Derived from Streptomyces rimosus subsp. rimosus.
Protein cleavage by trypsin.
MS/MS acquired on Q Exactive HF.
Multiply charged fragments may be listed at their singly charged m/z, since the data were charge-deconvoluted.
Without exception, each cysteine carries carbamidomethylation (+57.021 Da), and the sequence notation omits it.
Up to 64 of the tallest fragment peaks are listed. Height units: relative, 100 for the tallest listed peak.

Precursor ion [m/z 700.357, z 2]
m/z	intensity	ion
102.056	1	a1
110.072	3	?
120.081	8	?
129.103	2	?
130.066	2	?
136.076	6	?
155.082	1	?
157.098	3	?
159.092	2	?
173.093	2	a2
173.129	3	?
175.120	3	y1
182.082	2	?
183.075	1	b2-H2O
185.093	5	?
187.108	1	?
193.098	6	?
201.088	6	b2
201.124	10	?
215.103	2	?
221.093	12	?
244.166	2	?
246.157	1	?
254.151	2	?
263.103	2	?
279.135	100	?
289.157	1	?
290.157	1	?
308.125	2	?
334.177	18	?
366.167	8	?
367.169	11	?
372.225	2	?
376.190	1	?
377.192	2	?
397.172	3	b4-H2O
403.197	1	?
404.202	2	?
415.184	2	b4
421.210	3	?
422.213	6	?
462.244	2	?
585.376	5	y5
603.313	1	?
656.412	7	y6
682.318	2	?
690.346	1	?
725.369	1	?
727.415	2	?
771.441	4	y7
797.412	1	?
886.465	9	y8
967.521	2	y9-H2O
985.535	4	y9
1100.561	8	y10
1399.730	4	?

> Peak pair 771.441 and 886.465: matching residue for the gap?
Spacing 115.024 -> aspartate (D), residue mass 115.027.

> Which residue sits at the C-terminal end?
Arginine, i.e. R.

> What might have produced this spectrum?
EAVDVDDAPTVLR
P(correct): 99%
Other candidates: none

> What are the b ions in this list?
b2 and b4.

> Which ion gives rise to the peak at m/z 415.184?
Ion: b4. m/z: 415.184. Corresponds to the first 4 residues (EAVD), charge 1+.

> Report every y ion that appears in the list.
y1, y5, y6, y7, y8, y9 and y10.